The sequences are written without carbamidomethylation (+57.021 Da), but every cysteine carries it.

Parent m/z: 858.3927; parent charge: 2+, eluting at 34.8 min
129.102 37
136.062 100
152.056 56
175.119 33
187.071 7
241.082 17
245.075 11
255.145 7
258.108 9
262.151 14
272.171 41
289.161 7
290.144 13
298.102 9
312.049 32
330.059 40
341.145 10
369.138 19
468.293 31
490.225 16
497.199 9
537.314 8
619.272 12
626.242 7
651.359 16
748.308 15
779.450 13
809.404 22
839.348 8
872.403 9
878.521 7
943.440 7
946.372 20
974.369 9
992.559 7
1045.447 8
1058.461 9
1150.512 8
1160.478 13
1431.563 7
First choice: [Gln->pyro-Glu]-QEGAQENVKNS[Phospho]PVPR
Probability: 99%
Chemical formula: C68H111N22O28P
Precursor mass error: +1.9 ppm
Matched intensity: 39%
Cleavages seen: 9 of 14
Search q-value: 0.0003
From protein: Geminin (Gmnn, O88513)
Position in protein: 9-23
Stretches of unproven order: Q1-E2, N7-V8, K9-S11, P12-V13
Explained peaks: 175.119 -> y1, 241.082 -> b2, 255.145 -> y2-NH3, 258.108 -> EGA internal, 272.171 -> y2, 298.102 -> b3, 341.145 -> a4, 369.138 -> b4, 468.293 -> y4, 497.199 -> b5, 537.314 -> y5-H3PO4, 626.242 -> b6, 651.359 -> y6-H3PO4, 779.450 -> y7-H3PO4, 809.404 -> parent-H3PO4++, 839.348 -> b8, 878.521 -> y8-H3PO4, 992.559 -> y9-H3PO4, 1150.512 -> b11-H3PO4

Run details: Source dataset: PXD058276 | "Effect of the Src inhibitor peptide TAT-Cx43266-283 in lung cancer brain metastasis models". Species: Mus musculus. Recorded for this sample: extract: phosphopeptides (titanium dioxide enrichment). Proteins were digested with trypsin. Spectra were acquired on Q Exactive.